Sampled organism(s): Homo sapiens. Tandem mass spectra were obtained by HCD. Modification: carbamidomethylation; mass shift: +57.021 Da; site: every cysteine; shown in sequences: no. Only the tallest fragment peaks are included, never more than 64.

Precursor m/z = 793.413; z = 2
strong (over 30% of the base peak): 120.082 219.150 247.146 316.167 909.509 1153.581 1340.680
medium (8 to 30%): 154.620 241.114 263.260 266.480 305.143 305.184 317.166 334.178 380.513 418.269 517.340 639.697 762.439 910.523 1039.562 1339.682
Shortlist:
1. VFSVDEFSASVLTGK, 0.99
Modified residues: none
Elemental formula: C72H112N16O24
Explained intensity: 81%
From protein: Proteinase-activated receptor 2 (F2RL1, P55085)
Neutral mass: 1584.811 Da
Peak assignments:
mz,ion
120.08,imm. F
219.15,a2
247.15,b2
305.18,y3
316.17,b3-18
334.18,b3
418.27,y4
517.34,y5
762.44,y8
909.51,y9
1153.58,y11
1339.68,y13
1340.68,y13 13C